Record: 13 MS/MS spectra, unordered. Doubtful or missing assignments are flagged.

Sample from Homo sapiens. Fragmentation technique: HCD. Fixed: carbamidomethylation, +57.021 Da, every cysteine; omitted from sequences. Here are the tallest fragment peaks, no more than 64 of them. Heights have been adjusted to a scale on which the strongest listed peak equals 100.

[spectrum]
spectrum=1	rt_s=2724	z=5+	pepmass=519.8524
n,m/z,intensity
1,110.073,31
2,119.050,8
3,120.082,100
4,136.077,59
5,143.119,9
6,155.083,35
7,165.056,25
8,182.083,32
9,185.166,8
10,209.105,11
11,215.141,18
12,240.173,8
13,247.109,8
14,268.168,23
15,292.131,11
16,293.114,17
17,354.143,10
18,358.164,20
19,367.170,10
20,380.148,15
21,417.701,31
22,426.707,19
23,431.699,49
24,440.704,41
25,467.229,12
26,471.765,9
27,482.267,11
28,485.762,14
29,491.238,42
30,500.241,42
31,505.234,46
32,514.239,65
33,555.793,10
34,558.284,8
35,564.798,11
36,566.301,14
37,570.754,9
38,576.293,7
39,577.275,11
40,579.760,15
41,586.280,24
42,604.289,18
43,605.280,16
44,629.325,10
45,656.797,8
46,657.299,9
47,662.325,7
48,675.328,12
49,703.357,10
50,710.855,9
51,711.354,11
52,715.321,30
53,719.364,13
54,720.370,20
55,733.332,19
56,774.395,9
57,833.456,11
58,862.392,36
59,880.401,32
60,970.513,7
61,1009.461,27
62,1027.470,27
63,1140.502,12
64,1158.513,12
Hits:
1) ELSHHEFFMPGLVDTHIHASQY (prob. 0.90)
Annotated peaks: {"y1": 182.083, "y13++": 719.364, "b4": 467.229, "b5": 604.289, "b6": 733.332, "b6++": 367.170, "b7": 880.401, "b7++": 440.704, "b8": 1027.470, "b8++": 514.239, "b9": 1158.513, "b9++": 579.760, "b11++": 656.797, "y2-H2O": 292.131, "y2-NH3": 293.114, "y3-NH3": 380.148, "y10-NH3++": 577.275, "y12-NH3++": 662.325, "y13-NH3++": 710.855, "b5-H2O": 586.280, "b6-H2O": 715.321, "b6-H2O++": 358.164, "b7-H2O": 862.392, "b7-H2O++": 431.699, "b8-H2O": 1009.461, "b8-H2O++": 505.234, "b9-H2O": 1140.502, "b9-H2O++": 570.754, "a2": 215.141, "a5": 576.293, "internal PG": 155.083, "internal HA": 209.105, "internal PGL": 268.168, "internal DTH": 354.143, "internal PGLVD": 482.267, "imm. H": 110.073, "imm. F": 120.082, "imm. Y": 136.077, "b11++ M+1": 657.299, "y13-NH3++ M+1": 711.354}

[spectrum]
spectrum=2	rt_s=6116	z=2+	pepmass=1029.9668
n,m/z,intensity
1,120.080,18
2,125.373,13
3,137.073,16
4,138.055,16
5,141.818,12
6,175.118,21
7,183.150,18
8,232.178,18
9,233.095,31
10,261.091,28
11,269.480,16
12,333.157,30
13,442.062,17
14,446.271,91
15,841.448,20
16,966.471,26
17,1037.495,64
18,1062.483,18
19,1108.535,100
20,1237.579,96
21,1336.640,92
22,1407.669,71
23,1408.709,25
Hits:
1) MEENFAVEAANYQDTIGR at M+1 (prob. 0.90)
Annotated peaks: {"y1": 175.118, "y4": 446.271, "y8": 966.471, "y9": 1037.495, "y10": 1108.535, "y11": 1237.579, "y12": 1336.640, "y13": 1407.669, "b2": 261.091, "a2": 233.095, "internal NFA": 333.157, "imm. F": 120.080}

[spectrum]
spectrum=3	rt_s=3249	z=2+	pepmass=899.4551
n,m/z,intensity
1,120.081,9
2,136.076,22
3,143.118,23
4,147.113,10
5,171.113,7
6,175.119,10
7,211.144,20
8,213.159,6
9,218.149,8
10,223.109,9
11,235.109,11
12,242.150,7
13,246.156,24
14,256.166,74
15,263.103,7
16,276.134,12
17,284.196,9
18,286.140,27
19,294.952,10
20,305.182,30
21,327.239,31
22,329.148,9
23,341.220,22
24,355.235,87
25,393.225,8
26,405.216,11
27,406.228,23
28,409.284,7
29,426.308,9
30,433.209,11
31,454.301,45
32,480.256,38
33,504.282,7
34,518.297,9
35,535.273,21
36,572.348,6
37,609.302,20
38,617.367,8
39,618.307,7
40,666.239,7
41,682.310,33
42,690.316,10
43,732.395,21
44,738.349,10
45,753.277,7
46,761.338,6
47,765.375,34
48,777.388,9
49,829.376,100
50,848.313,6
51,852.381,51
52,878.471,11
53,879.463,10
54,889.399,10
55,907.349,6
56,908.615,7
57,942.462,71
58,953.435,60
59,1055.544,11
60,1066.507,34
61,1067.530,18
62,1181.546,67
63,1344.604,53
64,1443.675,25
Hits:
1) AAIVVYDITNEESFAR (prob. 0.99)
Annotated peaks: {"y1": 175.119, "y2": 246.156, "y3": 393.225, "y4": 480.256, "y5": 609.302, "y6": 738.349, "y7": 852.381, "y8": 953.435, "y9": 1066.507, "y10": 1181.546, "y11": 1344.604, "y12": 1443.675, "b3": 256.166, "b4": 355.235, "b5": 454.301, "b6": 617.367, "b7": 732.395, "a4": 327.239, "a5": 426.308, "internal IV": 213.159, "internal SF": 235.109, "internal AIV": 284.196, "imm. F": 120.081, "imm. Y": 136.076}

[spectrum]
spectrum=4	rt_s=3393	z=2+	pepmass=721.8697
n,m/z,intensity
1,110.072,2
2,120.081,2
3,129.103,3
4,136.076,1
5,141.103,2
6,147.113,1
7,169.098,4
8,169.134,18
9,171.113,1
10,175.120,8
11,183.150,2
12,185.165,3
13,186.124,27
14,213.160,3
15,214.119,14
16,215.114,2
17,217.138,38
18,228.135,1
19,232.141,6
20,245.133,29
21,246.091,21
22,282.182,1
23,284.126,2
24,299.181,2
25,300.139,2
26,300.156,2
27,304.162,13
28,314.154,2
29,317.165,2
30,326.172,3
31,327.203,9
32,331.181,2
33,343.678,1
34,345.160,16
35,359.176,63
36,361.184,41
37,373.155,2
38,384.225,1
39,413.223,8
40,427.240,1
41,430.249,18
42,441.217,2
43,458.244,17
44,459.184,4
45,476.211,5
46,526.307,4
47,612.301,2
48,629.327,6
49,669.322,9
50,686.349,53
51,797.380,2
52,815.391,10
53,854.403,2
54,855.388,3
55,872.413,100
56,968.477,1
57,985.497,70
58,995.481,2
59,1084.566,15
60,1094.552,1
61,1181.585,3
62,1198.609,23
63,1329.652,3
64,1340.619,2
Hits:
1) IMNVIGEPIDERG (prob. 0.99)
Annotated peaks: {"y2": 232.141, "y3": 361.184, "y4": 476.211, "y6": 686.349, "y6++": 343.678, "y7": 815.391, "y8": 872.413, "y9": 985.497, "y10": 1084.566, "y11": 1198.609, "y12": 1329.652, "b2": 245.133, "b3": 359.176, "b4": 458.244, "y2-NH3": 215.114, "y4-NH3": 459.184, "y6-NH3": 669.322, "y7-H2O": 797.380, "y8-H2O": 854.403, "y8-NH3": 855.388, "y9-NH3": 968.477, "y11-NH3": 1181.585, "b4-NH3": 441.217, "a2": 217.138, "a3": 331.181, "a4": 430.249, "internal IG": 171.113, "internal VI-CO": 185.165, "internal NV-CO": 186.124, "internal VI": 213.160, "internal NV": 214.119, "internal MN": 246.091, "internal GEP": 284.126, "internal IGE": 300.156, "internal PID": 326.172, "internal NVI": 327.203, "internal MNV": 345.160, "internal NVIG": 384.225}

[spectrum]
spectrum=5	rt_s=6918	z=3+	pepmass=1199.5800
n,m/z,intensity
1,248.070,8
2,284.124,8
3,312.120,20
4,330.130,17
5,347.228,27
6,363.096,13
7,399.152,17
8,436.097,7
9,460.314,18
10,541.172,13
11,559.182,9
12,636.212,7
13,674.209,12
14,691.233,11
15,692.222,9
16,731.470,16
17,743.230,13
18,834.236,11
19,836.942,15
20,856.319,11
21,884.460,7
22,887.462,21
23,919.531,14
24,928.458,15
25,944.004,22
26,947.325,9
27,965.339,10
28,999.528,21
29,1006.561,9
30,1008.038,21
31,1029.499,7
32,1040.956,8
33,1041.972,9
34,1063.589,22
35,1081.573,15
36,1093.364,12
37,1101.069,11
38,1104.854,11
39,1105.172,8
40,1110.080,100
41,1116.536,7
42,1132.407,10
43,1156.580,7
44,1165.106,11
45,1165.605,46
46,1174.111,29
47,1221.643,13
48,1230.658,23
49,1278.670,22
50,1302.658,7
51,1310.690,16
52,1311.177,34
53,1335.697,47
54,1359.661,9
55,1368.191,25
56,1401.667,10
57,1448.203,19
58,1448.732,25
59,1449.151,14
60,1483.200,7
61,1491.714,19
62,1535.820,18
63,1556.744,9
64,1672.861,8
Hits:
1) R(+0.98)KEAESCDCLQGFQLTHSLGGGTGSGMGTLLLSK (prob. 0.60)
2) RKEAESCDCLQGFQLTHSLGGGTGSGMGTLLLSK at M+1 (prob. 0.35)
Annotated peaks, taking the likeliest candidate: {"y3": 347.228, "y4": 460.314, "y7": 731.470, "y9": 919.531, "y10": 1006.561, "y11": 1063.589, "y13": 1221.643, "y14": 1278.670, "y15": 1335.697, "y17": 1535.820, "y18": 1672.861, "y18++": 836.942, "y19++": 887.462, "y20++": 944.004, "y21++": 1008.038, "y22++": 1081.573, "y23++": 1110.080, "y24++": 1174.111, "y25++": 1230.658, "y26++": 1310.690, "y27++": 1368.191, "y28++": 1448.203, "y29++": 1491.714, "y21-NH3++": 999.528, "y23-H2O++": 1101.069, "y24-H2O++": 1165.106, "y24-NH3++": 1165.605, "y27-NH3++": 1359.661, "y29-NH3++": 1483.200, "internal SC": 248.070, "internal EAE-H2O": 312.120, "internal EAE": 330.130, "internal SCD": 363.096, "internal CDC": 436.097}

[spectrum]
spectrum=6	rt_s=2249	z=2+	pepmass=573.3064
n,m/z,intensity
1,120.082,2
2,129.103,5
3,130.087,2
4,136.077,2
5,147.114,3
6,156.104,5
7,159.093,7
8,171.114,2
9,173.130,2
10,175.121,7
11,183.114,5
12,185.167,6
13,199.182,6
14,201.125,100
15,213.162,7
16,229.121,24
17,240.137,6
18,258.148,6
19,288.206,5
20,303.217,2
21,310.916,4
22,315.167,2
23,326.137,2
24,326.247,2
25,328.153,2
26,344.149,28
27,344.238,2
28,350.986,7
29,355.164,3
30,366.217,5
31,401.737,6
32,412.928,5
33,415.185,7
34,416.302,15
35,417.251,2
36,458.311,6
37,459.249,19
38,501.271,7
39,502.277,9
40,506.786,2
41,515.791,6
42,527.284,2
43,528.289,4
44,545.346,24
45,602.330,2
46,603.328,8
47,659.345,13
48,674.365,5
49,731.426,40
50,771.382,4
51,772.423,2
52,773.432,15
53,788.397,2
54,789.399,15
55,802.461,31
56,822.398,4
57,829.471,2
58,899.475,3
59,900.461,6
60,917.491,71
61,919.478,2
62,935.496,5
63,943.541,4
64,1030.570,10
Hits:
1) DIDAWELRK (prob. 0.99)
Annotated peaks: {"y1": 147.114, "y2": 303.217, "y3": 416.302, "y4": 545.346, "y5": 731.426, "y5++": 366.217, "y6": 802.461, "y6++": 401.737, "y7": 917.491, "y7++": 459.249, "y8": 1030.570, "y8++": 515.791, "b2": 229.121, "b3": 344.149, "b4": 415.185, "y1-H2O": 129.103, "y1-NH3": 130.087, "y7-H2O": 899.475, "y7-NH3": 900.461, "y8-H2O++": 506.786, "b3-H2O": 326.137, "a2": 201.125, "imm. W": 159.093}

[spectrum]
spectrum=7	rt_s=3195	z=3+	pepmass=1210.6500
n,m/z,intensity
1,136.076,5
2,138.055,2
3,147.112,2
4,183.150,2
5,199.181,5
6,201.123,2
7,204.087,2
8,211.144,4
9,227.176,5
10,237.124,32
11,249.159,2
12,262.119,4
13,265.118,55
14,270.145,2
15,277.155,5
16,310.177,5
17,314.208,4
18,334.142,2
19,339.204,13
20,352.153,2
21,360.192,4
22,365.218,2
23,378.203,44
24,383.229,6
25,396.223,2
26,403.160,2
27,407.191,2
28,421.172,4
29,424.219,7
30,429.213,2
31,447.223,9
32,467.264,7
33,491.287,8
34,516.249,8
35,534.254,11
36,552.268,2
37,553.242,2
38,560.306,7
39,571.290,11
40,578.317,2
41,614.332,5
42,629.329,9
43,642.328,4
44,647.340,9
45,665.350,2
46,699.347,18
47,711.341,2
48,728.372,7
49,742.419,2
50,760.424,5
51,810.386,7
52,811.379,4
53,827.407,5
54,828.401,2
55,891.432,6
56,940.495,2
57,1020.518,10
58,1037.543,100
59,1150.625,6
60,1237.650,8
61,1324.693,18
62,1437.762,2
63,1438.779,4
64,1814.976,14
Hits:
1) AVLAVQTELKECM(+15.99)VVKTYLISSIPLQGAFNYK (prob. 0.90)
Annotated peaks: {"y1": 147.112, "y2": 310.177, "y3": 424.219, "y4": 571.290, "y5": 642.328, "y6": 699.347, "y7": 827.407, "y8": 940.495, "y9": 1037.543, "y10": 1150.625, "y11": 1237.650, "y12": 1324.693, "y13": 1437.762, "y16": 1814.976, "y3-NH3": 407.191, "y7-NH3": 810.386, "y9-NH3": 1020.518, "internal IP-CO": 183.150, "internal LI-CO": 199.181, "internal IS": 201.123, "internal IP": 211.144, "internal LI": 227.176, "internal TY-CO": 237.124, "internal YL-CO": 249.159, "internal FN": 262.119, "internal TY": 265.118, "internal YL": 277.155, "internal LIS": 314.208, "internal PLQ": 339.204, "internal TYL-H2O": 360.192, "internal TYL": 378.203, "internal PLQG": 396.223, "internal PLQGA": 467.264, "internal TYLI": 491.287, "internal PLQGAF": 614.332, "imm. Y": 136.076}

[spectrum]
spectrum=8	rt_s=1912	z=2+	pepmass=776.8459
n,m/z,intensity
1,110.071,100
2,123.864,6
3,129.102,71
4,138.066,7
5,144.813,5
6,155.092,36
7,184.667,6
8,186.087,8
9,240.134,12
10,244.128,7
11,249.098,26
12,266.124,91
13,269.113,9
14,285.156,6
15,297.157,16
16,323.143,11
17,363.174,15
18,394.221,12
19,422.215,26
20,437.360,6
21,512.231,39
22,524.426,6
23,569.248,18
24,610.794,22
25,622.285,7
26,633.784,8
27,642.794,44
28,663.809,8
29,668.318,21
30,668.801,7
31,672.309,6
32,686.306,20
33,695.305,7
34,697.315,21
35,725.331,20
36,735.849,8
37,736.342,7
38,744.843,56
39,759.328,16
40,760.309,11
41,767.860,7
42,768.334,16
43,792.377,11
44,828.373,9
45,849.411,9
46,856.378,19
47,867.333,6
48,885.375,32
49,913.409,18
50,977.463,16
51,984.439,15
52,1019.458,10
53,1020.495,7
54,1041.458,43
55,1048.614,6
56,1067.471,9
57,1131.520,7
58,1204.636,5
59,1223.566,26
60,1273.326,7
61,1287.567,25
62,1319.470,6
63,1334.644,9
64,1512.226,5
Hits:
1) HQGVM(+15.99)VGMGQKDSY (prob. 0.99)
Annotated peaks: {"y2": 269.113, "y4": 512.231, "y6": 697.315, "y8": 885.375, "y9": 984.439, "y12": 1287.567, "b2": 266.124, "b3": 323.143, "b4": 422.215, "b5": 569.248, "b6": 668.318, "b7": 725.331, "b7++": 363.174, "b8": 856.378, "b9": 913.409, "b10": 1041.458, "b12++": 642.794, "b13++": 686.306, "y5-H2O": 622.285, "y12-CH4SO": 1223.566, "b2-NH3": 249.098, "b8-CH4SO": 792.377, "b10-CH4SO": 977.463, "b12-H2O++": 633.784, "a4": 394.221, "precursor-CH4SO++": 744.843, "precursor-NH3++": 768.334, "internal QG": 186.087, "internal KD": 244.128, "internal QGV": 285.156, "imm. H": 110.071}

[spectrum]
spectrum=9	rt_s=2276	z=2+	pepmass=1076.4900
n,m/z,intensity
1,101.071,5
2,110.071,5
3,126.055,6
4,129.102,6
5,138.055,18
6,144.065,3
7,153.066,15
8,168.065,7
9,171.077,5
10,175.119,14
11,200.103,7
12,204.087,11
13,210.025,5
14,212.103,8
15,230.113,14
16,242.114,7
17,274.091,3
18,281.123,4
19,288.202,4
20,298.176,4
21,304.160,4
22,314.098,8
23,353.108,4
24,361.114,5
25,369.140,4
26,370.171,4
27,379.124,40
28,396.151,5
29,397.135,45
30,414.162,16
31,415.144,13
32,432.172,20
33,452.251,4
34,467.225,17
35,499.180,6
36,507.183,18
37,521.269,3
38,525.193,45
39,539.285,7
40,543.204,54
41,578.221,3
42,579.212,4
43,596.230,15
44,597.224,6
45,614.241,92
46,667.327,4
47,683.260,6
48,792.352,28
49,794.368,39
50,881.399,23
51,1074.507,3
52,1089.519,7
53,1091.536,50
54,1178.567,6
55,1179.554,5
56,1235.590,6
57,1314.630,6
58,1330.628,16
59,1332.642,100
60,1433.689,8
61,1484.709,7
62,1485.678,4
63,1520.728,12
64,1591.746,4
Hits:
1) QDSTQ(+0.98)ASTPGSPLSPTEYER (prob. 0.65)
2) QDSTQASTPGSPLSPTEYER at M+1 (prob. 0.30)
Annotated peaks, taking the likeliest candidate: {"y1": 175.119, "y2": 304.160, "y3": 467.225, "y6": 794.368, "y7": 881.399, "y9": 1091.536, "y10": 1178.567, "y11": 1235.590, "y12": 1332.642, "y13": 1433.689, "y14": 1520.728, "y15": 1591.746, "b4": 432.172, "y9-NH3": 1074.507, "y12-H2O": 1314.630, "b3-NH3": 314.098, "b4-H2O": 414.162, "b4-NH3": 415.144, "b5-H2O": 543.204, "b6-H2O": 614.241, "a1": 101.071, "internal PGS": 242.114, "internal SPL": 298.176, "internal PGSPL": 452.251, "internal PGSPLS": 539.285}

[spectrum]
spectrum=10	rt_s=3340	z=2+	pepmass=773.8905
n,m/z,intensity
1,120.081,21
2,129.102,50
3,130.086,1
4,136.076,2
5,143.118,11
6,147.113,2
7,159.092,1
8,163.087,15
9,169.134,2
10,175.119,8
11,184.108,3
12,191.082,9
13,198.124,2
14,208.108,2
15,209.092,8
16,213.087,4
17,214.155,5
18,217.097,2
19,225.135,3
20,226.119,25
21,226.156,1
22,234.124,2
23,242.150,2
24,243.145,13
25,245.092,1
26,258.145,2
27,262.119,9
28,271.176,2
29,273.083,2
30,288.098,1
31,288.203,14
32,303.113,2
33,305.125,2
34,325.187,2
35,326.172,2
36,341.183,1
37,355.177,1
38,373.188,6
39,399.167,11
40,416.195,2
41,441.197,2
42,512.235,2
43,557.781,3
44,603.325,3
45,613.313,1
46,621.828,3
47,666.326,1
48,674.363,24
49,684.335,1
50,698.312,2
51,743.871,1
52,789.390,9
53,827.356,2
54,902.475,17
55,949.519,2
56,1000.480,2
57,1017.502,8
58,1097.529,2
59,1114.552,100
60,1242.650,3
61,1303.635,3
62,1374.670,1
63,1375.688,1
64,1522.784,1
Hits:
1) (+43.01)-FNKPDIDAWELR (prob. 0.99)
Annotated peaks: {"y1": 175.119, "y2": 288.203, "y4": 603.325, "y5": 674.363, "y6": 789.390, "y7": 902.475, "y8": 1017.502, "y9": 1114.552, "y9++": 557.781, "y10": 1242.650, "y10++": 621.828, "b1": 191.082, "b2": 305.125, "y2-NH3": 271.176, "y8-NH3": 1000.480, "y9-NH3": 1097.529, "y10-NH3++": 613.313, "b2-NH3": 288.098, "b3-NH3": 416.195, "a1": 163.087, "internal PD": 213.087, "internal KP": 226.156, "internal NK": 243.145, "internal PDI": 326.172, "internal KPD": 341.183, "internal PDID": 441.197, "internal PDIDA": 512.235, "internal PDIDAW": 698.312, "imm. F": 120.081, "imm. W": 159.092}

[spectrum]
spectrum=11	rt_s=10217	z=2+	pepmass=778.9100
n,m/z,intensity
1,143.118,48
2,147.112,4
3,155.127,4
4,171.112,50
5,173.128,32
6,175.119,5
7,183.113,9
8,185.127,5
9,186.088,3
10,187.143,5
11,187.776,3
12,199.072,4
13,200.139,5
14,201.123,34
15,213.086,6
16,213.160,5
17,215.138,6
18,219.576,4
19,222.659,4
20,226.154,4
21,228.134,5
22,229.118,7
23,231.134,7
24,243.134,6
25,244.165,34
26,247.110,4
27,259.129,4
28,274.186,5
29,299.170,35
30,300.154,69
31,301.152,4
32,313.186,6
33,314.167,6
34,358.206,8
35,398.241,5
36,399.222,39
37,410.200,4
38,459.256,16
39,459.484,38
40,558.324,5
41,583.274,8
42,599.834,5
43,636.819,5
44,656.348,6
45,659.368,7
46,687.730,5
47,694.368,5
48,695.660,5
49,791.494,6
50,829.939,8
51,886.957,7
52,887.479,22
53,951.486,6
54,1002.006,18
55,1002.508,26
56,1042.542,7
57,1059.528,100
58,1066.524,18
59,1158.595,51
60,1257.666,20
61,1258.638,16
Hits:
1) GIQ(+0.98)VVGDDLTVTNPK (prob. 0.99)
Annotated peaks: {"y1": 147.112, "y2": 244.165, "y3": 358.206, "y4": 459.256, "y5": 558.324, "y6": 659.368, "y8": 887.479, "y9": 1002.508, "y10": 1059.528, "y11": 1158.595, "y12": 1257.666, "b2": 171.112, "b3": 300.154, "b4": 399.222, "y2-H2O": 226.154, "a2": 143.118, "internal TV-CO": 173.128, "internal TV-H2O": 183.113, "internal LT-CO": 187.143, "internal TV": 201.123, "internal LT": 215.138, "internal Q(+0.98)V": 229.118, "internal IQ(+0.98)": 243.134}

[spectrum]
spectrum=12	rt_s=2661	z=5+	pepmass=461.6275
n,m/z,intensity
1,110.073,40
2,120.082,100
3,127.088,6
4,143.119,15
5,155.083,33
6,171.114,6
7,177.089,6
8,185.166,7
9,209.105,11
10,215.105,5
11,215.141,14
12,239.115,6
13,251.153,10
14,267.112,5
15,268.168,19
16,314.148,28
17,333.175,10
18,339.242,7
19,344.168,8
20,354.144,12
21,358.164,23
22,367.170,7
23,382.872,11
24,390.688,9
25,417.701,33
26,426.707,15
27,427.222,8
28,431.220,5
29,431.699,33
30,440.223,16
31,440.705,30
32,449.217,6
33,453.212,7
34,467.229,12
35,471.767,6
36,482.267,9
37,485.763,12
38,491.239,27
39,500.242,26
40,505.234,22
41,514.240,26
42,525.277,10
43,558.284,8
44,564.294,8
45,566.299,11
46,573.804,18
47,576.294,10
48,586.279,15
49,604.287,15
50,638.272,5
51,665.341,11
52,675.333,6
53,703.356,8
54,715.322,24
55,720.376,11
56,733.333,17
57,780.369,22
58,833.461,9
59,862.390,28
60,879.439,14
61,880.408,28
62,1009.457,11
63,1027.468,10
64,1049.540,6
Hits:
1) ELSHHEFFMPGLVDTHIHAS (prob. 0.99)
Annotated peaks: {"y2": 177.089, "y3": 314.148, "y5": 564.294, "y6": 665.341, "y6++": 333.175, "y7": 780.369, "y7++": 390.688, "y8": 879.439, "y8++": 440.223, "y10": 1049.540, "y10++": 525.277, "y11++": 573.804, "y11+++": 382.872, "b4": 467.229, "b5": 604.287, "b6": 733.333, "b6++": 367.170, "b7": 880.408, "b7++": 440.705, "b8": 1027.468, "b8++": 514.240, "y8-H2O++": 431.220, "b4-H2O": 449.217, "b5-H2O": 586.279, "b6-H2O": 715.322, "b6-H2O++": 358.164, "b7-H2O": 862.390, "b7-H2O++": 431.699, "b8-H2O": 1009.457, "b8-H2O++": 505.234, "a2": 215.141, "a5": 576.294, "internal PG-CO": 127.088, "internal GL-CO": 143.119, "internal PG": 155.083, "internal GL": 171.114, "internal HA": 209.105, "internal VD": 215.105, "internal TH": 239.115, "internal HI": 251.153, "internal HE": 267.112, "internal PGL": 268.168, "internal DTH": 354.144, "internal VDTH": 453.212, "internal PGLVD": 482.267, "imm. H": 110.073, "imm. F": 120.082}

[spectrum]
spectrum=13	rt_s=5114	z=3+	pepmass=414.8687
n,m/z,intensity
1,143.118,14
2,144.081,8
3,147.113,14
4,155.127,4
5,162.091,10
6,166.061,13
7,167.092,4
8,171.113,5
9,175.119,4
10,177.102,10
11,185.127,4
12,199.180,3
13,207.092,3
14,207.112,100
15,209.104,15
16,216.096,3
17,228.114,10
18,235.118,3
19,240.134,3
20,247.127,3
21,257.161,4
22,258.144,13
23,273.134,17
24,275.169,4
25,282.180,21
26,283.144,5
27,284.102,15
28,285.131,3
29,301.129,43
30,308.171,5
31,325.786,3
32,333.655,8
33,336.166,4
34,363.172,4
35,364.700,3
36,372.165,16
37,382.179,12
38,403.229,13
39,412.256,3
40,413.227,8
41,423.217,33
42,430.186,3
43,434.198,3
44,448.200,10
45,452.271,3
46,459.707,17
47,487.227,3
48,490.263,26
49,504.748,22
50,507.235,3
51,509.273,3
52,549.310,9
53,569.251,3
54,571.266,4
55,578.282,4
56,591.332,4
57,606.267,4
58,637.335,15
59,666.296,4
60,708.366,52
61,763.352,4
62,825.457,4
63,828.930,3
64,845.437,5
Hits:
1) SFYHAFSGAQK (prob. 0.99)
Annotated peaks: {"y1": 147.113, "y2": 275.169, "y4": 403.229, "y5": 490.263, "y6": 637.335, "y7": 708.366, "y8++": 423.217, "y9++": 504.748, "y10++": 578.282, "b5": 606.267, "y2-H2O": 257.161, "y2-NH3": 258.144, "a2": 207.112, "internal HA": 209.104, "internal SGA": 216.096, "internal YH-CO": 273.134, "internal YH": 301.129, "internal YHA": 372.165, "internal FYH": 448.200}